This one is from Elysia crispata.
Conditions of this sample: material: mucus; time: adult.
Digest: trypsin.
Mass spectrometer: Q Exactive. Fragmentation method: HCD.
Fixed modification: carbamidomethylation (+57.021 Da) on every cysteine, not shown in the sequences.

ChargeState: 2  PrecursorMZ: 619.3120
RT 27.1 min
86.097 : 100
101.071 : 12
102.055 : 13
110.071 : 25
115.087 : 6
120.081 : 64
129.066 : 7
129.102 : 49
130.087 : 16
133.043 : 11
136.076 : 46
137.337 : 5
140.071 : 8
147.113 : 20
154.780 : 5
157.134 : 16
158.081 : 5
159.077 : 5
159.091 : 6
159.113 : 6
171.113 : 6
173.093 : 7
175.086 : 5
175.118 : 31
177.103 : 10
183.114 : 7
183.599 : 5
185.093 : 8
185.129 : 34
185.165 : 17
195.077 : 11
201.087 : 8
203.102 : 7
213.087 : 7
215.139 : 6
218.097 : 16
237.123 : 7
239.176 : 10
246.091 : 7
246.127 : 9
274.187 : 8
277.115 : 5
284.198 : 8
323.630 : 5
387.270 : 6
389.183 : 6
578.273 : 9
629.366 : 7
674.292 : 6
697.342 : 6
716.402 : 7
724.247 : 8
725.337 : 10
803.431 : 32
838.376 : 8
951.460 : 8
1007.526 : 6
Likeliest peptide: ETGFSSNQIVR
ID confidence: confident, 99%
PTMs: none
Mass error: -0.3 ppm
Share of listed intensity explained: 38%
From protein: EF-hand domain-containing protein (RRG08_065325, A0AAE0YKH4)
Position in protein: 19-29
Residues whose order the peaks leave open: E1-T2, G3-F4, N7-Q8
Fragment assignments:
- y1, 175.118
- y2, 274.187
- y3, 387.270
- y5, 629.366
- y6, 716.402
- y7, 803.431
- y9, 1007.526
- b2-H2O, 213.087
- a1, 102.055
- a2, 203.102
- immonium L/I, 86.097
- immonium Q, 101.071
- immonium F, 120.081